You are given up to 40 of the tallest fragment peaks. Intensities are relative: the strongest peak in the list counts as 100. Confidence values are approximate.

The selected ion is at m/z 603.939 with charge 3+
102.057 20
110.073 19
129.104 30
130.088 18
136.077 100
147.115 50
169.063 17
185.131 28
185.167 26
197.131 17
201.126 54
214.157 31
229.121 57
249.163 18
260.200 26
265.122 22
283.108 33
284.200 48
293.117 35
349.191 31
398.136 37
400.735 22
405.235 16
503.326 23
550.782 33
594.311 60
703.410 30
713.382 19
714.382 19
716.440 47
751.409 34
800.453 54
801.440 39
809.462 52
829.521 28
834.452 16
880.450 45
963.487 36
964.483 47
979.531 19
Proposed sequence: EGNDMYHEMAESGVLK
How sure: probable
Formula: C75H116N20O28S2; Monoisotopic mass: 1808.7709 Da; Matched intensity: 36%; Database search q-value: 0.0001; Neutral mass: 1808.795 Da
Peak assignments: 102.057 a1, 110.073 imm. H, 129.104 y1-H2O, 130.088 y1-NH3, 136.077 imm. Y, 147.115 y1, 169.063 b2-H2O, 260.200 y2, 283.108 b3-H2O, 398.136 b4-H2O, 503.326 y5, 550.782 y10++, 703.410 y7, 834.452 y8, 963.487 y9

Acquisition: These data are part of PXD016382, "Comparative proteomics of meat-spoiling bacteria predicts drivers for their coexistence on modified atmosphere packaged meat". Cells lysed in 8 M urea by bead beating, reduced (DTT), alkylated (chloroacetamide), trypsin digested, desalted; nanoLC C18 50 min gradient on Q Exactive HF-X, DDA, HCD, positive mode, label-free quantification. Peptides were produced with trypsin as the protease. The mass spectrometer used was Q Exactive HF-X, with HCD as the fragmentation method.